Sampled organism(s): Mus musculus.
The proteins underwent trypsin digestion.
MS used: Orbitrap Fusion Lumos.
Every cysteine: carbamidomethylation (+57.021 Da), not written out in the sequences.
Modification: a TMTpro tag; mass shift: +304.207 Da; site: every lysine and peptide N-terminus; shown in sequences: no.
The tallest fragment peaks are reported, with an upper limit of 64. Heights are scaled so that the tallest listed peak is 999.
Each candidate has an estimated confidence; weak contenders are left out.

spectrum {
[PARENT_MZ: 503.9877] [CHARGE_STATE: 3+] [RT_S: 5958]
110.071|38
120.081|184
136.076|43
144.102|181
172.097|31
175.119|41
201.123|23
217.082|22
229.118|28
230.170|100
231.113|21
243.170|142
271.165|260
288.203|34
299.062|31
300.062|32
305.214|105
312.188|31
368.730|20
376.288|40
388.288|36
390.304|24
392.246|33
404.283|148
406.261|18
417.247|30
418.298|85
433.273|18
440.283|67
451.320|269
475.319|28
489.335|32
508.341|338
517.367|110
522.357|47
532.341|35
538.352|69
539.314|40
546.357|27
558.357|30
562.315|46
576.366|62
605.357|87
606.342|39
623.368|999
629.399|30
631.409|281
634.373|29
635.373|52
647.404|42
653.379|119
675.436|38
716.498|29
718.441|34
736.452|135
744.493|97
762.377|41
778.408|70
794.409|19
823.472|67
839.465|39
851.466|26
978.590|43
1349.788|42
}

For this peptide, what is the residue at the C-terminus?
K, lysine.

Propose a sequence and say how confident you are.
VINLIDSK - 99%

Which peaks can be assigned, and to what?
305.21 (intact tag); 376.29 (a1+); 404.28 (b1+); 451.32 (y1+); 517.37 (b2+); 538.35 (y2+); 631.41 (b3+); 635.37 (y3-H2O+); 653.38 (y3+); 716.50 (a4+); 744.49 (b4+)

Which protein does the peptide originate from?
Aldehyde dehydrogenase, dimeric NADP-preferring (Aldh3a1, P47739), residues 294 to 301.

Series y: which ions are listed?
y1, y2 and y3.